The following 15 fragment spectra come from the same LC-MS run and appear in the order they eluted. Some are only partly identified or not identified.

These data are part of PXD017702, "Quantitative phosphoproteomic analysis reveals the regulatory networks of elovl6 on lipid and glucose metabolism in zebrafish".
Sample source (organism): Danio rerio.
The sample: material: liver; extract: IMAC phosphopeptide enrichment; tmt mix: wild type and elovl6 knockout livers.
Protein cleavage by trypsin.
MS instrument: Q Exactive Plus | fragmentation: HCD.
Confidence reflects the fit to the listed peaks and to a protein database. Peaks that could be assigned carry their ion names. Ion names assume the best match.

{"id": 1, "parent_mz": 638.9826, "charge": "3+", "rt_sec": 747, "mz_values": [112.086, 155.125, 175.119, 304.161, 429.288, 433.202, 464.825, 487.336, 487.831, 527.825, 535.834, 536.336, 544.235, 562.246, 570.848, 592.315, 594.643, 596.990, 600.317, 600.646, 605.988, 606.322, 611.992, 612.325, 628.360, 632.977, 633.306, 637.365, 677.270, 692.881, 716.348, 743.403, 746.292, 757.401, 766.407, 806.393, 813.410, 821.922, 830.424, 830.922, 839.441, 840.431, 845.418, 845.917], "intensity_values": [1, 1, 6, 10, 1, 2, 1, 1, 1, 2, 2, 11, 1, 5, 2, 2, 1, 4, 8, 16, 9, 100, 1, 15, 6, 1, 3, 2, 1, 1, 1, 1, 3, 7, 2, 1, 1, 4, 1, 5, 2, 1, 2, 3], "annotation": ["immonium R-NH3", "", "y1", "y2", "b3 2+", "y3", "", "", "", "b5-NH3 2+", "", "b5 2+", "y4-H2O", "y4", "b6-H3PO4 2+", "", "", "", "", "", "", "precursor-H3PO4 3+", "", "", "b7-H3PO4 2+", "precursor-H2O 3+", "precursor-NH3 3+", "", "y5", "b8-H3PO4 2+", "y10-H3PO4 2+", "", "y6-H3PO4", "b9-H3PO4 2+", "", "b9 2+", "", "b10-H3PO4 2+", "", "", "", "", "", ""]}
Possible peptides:
1. [TMT6plex]-RK[TMT6plex]NVDS[Phospho]DEEER: confident, 99%

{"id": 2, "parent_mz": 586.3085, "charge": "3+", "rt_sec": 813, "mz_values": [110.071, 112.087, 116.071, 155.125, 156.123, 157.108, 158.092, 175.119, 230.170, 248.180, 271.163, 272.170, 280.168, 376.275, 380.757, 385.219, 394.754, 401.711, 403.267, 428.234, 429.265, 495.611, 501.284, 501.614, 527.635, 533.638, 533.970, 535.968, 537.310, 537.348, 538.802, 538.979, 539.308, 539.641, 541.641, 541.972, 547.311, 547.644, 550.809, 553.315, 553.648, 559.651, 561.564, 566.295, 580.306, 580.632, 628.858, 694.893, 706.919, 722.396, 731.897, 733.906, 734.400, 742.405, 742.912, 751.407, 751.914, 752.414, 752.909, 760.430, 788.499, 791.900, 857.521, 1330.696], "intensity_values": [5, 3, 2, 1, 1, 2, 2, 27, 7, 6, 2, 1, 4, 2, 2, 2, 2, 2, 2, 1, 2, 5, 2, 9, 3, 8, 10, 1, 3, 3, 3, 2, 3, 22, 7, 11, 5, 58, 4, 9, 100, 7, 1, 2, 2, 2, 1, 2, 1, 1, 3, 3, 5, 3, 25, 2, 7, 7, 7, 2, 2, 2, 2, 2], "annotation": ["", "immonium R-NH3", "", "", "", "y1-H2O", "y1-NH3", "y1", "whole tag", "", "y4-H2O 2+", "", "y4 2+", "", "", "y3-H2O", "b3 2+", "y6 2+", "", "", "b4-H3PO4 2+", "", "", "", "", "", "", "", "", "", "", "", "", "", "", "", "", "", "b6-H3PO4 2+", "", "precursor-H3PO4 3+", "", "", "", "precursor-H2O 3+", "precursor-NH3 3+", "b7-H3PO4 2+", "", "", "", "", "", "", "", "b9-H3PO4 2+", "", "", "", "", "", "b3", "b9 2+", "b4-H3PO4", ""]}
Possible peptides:
1. [TMT6plex]-K[TMT6plex]SNS[Phospho]QDRLDR: confident, 98%

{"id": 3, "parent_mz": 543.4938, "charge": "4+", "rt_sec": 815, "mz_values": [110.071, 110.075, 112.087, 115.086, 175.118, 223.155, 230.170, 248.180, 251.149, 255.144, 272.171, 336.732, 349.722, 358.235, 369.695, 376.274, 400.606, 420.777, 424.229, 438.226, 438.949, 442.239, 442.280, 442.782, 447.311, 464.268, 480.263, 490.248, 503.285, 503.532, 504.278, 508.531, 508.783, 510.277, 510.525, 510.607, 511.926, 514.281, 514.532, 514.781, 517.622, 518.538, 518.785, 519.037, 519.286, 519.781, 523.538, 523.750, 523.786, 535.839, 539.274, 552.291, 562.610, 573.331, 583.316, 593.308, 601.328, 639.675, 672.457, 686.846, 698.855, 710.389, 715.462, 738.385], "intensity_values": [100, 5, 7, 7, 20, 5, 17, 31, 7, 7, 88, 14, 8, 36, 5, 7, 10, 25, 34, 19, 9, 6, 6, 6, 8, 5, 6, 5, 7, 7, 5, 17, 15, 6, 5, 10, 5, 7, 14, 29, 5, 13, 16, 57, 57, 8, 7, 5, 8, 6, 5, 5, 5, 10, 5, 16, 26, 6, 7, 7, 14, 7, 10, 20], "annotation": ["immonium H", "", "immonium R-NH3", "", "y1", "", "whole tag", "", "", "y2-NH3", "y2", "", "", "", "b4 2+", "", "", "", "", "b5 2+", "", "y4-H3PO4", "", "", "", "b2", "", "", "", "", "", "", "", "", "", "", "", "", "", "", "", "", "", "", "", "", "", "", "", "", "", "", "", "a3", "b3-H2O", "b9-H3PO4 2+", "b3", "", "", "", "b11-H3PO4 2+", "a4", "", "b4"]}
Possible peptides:
1. [TMT6plex]-FSHHHLGGT[Phospho]PNHST[Phospho]PR: leaning, 70%
2. [TMT6plex]-FSHHHLGGT[Phospho]PNHS[Phospho]TPR: doubtful, 30%

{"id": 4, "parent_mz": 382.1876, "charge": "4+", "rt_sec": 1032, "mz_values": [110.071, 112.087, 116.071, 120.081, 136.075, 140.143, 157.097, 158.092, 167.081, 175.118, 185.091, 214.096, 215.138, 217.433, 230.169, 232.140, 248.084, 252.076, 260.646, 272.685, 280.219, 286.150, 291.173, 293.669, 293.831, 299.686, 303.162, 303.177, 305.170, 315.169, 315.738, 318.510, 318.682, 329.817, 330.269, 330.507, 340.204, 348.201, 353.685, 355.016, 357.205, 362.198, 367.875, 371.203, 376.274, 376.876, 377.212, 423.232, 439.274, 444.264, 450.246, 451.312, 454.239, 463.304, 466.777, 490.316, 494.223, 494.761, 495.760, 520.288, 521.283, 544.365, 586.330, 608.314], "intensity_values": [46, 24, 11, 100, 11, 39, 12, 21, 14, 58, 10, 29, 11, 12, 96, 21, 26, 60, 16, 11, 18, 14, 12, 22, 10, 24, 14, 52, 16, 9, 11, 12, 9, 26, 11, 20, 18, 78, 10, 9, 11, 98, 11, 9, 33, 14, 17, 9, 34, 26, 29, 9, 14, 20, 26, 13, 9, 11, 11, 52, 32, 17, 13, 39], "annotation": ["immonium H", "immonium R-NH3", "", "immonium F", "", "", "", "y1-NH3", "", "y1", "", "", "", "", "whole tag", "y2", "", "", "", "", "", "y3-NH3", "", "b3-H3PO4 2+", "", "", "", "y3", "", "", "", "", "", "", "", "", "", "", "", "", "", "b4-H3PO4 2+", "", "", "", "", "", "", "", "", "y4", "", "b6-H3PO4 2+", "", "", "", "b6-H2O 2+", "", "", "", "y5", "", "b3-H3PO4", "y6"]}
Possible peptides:
1. [TMT6plex]-RMS[Phospho]HPSAFAGR: confident, 99%

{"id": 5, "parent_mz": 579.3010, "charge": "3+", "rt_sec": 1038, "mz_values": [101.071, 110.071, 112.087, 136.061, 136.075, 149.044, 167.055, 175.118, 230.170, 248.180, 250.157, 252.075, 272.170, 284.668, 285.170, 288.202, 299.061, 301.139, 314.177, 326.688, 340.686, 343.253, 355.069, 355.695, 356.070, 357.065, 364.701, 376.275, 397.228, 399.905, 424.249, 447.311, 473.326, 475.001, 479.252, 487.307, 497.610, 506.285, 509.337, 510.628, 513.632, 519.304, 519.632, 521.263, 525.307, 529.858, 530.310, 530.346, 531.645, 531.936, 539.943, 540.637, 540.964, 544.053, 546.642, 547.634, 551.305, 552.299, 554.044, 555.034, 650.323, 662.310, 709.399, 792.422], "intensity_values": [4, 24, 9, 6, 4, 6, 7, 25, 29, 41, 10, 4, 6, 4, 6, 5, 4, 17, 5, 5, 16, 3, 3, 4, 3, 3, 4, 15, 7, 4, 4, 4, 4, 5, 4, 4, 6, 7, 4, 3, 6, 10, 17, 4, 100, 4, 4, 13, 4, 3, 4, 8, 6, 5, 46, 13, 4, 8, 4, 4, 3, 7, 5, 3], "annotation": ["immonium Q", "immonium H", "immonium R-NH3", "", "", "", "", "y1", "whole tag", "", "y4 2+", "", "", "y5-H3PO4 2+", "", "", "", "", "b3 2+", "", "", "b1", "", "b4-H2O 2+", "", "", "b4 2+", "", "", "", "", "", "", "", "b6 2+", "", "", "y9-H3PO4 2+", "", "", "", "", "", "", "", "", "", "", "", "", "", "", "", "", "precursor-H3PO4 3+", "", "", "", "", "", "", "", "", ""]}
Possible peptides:
1. [TMT6plex]-LM[Oxidation]HTQTLS[Phospho]PARR: confident, 98%

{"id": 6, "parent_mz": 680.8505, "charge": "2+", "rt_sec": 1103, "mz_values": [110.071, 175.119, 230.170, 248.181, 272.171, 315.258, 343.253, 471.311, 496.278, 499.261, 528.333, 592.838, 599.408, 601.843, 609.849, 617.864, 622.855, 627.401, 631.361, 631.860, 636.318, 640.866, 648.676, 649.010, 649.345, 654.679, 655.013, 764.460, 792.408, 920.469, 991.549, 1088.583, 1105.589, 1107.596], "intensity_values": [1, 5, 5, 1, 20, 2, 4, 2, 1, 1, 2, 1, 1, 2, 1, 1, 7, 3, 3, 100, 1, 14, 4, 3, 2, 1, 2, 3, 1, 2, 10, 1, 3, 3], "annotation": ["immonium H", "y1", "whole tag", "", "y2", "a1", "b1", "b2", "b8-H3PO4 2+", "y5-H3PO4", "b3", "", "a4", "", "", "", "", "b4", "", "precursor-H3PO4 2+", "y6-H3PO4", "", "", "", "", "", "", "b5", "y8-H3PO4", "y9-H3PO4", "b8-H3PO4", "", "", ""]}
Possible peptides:
1. [TMT6plex]-LQGVHTGS[Phospho]PR: fairly confident, 90%
2. [TMT6plex]-LQGVHT[Phospho]GSPR: doubtful, 5%

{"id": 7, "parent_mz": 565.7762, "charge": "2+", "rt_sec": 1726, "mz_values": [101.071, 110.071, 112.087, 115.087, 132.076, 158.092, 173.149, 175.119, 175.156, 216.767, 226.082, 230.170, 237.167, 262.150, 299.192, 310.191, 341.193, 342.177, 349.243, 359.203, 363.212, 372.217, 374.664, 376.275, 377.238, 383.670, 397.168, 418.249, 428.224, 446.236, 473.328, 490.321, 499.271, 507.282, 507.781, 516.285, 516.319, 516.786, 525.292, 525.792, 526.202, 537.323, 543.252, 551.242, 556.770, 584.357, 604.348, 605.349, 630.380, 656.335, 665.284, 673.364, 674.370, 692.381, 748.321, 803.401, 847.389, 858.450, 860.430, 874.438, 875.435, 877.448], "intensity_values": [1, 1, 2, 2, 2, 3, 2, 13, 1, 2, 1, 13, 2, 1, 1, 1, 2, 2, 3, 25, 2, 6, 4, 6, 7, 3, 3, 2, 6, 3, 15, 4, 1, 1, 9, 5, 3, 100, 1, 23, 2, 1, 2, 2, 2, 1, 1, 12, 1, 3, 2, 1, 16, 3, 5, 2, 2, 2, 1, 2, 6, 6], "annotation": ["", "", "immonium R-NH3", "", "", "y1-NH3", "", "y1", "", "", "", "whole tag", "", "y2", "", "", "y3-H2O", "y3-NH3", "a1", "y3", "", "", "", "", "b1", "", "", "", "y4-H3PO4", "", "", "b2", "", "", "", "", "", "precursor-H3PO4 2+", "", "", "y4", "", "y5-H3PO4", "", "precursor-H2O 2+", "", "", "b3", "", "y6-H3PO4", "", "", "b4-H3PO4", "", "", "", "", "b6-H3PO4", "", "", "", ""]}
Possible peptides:
1. [TMT6plex]-FLDS[Phospho]PSR: confident, 99%

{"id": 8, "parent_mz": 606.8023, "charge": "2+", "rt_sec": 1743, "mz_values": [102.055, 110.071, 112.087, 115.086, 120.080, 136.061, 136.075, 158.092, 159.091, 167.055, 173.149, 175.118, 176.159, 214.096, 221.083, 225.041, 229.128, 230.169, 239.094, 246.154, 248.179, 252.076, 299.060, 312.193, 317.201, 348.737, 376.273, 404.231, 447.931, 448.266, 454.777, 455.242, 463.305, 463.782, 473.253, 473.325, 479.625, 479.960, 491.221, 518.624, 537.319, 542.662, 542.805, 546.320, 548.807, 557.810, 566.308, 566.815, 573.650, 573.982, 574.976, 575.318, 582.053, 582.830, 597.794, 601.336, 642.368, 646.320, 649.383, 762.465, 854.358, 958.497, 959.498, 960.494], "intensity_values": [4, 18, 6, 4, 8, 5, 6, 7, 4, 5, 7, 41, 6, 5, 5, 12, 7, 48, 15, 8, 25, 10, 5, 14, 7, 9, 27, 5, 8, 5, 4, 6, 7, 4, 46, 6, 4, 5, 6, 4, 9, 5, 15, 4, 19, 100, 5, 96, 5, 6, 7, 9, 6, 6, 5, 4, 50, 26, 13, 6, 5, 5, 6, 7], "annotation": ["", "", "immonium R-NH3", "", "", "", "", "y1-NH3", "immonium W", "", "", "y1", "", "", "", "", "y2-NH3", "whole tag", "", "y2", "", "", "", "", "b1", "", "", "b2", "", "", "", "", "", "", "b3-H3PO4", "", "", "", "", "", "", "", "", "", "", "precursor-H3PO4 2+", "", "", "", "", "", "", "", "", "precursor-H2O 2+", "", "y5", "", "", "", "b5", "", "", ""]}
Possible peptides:
1. [TMT6plex]-SSS[Phospho]PWLAR: confident, 98%

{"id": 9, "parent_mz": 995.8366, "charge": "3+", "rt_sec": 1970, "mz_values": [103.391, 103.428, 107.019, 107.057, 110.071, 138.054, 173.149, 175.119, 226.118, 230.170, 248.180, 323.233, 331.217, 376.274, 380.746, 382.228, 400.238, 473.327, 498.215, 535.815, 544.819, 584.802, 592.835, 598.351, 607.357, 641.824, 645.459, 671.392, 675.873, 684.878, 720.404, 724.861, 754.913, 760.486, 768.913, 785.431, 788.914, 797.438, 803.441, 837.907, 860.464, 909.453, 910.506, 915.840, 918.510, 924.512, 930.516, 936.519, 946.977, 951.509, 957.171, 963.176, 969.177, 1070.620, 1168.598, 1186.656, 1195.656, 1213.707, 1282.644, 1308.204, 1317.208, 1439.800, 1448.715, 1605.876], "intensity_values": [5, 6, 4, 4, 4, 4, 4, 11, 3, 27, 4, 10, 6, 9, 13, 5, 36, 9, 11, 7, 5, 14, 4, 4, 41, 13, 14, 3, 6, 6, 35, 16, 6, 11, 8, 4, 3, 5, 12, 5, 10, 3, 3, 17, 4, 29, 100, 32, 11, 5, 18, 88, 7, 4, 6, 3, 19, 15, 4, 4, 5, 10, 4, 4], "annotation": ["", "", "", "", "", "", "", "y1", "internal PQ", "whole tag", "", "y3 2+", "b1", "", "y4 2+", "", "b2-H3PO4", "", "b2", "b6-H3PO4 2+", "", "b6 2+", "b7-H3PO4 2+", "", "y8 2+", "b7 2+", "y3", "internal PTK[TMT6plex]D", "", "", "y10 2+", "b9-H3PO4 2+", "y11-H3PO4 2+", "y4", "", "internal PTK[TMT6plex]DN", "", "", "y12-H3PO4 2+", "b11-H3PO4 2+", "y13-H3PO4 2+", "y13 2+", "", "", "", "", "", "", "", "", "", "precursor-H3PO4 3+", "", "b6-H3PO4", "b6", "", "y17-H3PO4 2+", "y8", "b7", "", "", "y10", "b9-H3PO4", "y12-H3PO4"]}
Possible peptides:
1. [TMT6plex]-TS[Phospho]PTK[TMT6plex]DNPS[Phospho]PEPQLDDIK[TMT6plex]R: confident, 99%

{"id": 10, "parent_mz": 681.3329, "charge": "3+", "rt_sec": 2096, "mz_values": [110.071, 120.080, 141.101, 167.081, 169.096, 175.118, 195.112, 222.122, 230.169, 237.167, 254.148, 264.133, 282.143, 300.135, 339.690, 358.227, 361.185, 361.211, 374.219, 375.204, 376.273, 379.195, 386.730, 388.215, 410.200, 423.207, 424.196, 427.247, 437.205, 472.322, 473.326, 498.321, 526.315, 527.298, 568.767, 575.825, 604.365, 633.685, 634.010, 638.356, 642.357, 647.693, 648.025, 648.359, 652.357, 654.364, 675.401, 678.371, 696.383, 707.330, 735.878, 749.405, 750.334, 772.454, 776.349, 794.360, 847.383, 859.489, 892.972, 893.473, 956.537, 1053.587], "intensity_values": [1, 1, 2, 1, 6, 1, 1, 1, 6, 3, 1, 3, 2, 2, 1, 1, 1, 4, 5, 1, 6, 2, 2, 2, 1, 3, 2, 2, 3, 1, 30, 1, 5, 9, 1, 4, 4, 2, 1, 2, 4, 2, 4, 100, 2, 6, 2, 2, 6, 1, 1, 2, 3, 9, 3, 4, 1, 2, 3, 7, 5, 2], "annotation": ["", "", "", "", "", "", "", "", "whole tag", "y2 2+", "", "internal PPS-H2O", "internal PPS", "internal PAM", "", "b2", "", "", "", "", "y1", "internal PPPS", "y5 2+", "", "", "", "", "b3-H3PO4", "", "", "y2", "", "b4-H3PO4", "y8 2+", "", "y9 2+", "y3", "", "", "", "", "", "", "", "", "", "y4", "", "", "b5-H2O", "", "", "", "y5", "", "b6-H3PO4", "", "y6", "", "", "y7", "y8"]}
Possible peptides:
1. [TMT6plex]-GAS[Phospho]VTS[Phospho]PPPSPAMPK[TMT6plex]: leaning, 75%
2. [TMT6plex]-GAS[Phospho]VT[Phospho]SPPPSPAMPK[TMT6plex]: doubtful, 20%

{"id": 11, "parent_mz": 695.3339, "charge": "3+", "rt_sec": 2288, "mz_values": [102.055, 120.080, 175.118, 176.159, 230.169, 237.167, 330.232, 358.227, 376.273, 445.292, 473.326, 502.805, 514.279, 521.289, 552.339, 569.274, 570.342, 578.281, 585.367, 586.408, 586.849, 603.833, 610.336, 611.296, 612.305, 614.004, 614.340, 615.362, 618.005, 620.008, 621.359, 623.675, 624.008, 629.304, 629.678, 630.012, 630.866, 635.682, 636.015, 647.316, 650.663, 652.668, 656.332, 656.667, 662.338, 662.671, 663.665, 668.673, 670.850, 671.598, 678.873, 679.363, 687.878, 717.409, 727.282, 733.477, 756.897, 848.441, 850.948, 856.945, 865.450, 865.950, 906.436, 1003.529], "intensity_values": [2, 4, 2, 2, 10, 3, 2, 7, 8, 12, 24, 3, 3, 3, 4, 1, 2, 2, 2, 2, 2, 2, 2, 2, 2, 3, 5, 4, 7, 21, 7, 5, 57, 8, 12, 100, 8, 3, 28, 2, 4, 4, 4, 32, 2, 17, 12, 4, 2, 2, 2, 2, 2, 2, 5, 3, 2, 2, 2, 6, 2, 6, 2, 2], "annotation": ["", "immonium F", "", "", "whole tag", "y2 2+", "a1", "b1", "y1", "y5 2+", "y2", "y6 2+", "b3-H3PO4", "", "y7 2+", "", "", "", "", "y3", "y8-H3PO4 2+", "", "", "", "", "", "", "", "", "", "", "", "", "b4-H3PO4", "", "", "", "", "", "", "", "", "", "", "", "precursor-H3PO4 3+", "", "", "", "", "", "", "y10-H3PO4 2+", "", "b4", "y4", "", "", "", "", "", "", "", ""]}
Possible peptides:
1. [TMT6plex]-QSS[Phospho]DSS[Phospho]VDRFIPK[TMT6plex]: tentative, 45%
2. [TMT6plex]-QS[Phospho]SDSS[Phospho]VDRFIPK[TMT6plex]: tentative, 40%
3. [TMT6plex]-QS[Phospho]SDS[Phospho]SVDRFIPK[TMT6plex]: doubtful, 5%
4. [TMT6plex]-QSS[Phospho]DS[Phospho]SVDRFIPK[TMT6plex]: doubtful, 5%

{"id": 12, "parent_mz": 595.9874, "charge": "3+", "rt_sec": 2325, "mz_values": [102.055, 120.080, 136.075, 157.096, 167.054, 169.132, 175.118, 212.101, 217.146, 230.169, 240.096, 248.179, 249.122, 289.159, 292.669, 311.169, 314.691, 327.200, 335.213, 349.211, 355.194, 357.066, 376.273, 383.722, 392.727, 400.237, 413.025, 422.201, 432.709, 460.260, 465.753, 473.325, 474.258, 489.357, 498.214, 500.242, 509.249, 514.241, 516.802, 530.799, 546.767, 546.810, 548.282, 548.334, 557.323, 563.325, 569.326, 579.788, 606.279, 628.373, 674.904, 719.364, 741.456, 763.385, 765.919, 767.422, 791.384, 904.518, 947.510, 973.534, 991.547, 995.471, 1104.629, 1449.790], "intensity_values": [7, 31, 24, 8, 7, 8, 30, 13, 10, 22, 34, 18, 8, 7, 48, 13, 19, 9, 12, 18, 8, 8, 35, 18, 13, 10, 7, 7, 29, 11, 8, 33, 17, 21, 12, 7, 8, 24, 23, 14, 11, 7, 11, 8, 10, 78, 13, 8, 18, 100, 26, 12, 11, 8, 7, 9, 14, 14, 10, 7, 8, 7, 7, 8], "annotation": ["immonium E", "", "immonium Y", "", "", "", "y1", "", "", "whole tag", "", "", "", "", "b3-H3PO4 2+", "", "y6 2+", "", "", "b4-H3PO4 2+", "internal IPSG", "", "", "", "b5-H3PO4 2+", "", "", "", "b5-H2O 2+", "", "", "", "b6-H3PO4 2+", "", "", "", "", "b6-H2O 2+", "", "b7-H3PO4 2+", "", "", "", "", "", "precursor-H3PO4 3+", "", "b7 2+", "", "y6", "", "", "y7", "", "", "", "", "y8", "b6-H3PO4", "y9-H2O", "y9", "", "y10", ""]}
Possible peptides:
1. [TMT6plex]-RES[Phospho]LSYIPSGLVR: confident, 99%

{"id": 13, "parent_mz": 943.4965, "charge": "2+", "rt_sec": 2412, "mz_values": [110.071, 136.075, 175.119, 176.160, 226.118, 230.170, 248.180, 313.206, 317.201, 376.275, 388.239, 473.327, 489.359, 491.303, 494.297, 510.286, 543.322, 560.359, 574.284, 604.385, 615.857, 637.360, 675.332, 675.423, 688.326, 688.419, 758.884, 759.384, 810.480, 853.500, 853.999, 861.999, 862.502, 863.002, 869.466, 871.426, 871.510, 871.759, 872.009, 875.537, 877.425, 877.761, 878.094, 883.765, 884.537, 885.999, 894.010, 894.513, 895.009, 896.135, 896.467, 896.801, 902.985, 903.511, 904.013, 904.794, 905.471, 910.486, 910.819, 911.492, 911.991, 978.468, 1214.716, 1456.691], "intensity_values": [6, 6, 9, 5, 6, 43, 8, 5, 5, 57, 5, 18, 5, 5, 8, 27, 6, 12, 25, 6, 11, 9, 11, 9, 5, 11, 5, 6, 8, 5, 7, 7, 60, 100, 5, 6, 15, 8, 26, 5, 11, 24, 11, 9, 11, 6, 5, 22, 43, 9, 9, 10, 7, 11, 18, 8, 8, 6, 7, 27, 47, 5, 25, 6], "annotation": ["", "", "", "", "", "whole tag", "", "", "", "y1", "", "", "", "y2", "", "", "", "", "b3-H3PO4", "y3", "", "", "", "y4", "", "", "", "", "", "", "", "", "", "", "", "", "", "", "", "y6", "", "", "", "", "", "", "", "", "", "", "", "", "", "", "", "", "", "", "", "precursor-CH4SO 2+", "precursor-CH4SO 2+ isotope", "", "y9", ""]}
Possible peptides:
1. [TMT6plex]-M[Oxidation]QS[Phospho]PELTVALDK[TMT6plex]: fairly confident, 90%

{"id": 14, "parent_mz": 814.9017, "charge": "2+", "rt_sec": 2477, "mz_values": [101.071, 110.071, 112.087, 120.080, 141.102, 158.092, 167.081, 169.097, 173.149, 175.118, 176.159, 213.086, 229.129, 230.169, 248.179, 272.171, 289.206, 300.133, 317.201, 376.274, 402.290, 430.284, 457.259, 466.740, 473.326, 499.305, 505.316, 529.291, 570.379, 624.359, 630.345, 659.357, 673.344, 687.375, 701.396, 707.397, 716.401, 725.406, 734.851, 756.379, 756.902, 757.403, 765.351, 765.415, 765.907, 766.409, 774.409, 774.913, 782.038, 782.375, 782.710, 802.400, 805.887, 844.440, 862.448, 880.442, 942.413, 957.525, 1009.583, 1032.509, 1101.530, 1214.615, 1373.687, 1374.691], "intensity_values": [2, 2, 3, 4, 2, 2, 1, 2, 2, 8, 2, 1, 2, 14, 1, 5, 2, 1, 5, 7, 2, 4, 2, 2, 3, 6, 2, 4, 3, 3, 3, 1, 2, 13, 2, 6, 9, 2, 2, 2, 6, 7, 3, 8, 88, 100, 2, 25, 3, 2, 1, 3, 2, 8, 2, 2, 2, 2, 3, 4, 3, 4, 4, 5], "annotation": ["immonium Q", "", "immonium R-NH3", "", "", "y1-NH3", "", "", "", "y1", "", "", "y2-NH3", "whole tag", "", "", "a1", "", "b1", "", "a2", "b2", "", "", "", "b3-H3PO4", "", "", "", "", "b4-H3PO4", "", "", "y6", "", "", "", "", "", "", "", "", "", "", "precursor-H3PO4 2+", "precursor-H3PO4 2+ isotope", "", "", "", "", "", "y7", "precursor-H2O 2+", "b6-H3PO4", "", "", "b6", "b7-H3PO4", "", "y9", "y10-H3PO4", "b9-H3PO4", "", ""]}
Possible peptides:
1. [TMT6plex]-SLS[Phospho]MVDLQEAAR: confident, 99%

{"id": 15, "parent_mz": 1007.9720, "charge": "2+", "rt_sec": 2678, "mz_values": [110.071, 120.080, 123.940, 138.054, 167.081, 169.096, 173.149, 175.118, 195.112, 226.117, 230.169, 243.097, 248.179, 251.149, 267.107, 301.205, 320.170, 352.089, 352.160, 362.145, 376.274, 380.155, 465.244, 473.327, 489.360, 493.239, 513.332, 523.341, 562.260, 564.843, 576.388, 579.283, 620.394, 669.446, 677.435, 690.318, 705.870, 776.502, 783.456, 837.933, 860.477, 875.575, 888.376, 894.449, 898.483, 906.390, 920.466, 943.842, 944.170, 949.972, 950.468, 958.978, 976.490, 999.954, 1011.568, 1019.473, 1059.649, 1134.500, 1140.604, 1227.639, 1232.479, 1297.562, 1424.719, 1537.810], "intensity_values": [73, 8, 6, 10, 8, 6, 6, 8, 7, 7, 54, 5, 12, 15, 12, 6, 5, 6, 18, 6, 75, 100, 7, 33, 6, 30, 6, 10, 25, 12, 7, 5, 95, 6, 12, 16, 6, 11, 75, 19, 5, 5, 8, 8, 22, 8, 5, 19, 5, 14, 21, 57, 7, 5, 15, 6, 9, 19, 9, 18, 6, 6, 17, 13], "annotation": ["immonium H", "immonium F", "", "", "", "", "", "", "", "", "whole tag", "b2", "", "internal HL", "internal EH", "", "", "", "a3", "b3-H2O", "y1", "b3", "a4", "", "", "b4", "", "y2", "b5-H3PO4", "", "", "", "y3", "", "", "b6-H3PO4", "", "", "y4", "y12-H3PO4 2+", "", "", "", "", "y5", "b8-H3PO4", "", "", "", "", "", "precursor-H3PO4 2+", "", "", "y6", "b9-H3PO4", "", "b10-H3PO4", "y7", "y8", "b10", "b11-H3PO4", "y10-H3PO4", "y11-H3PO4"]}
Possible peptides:
1. [Acetyl]-AEHLS[Phospho]QSELDYPFK[TMT6plex]: fairly confident, 95%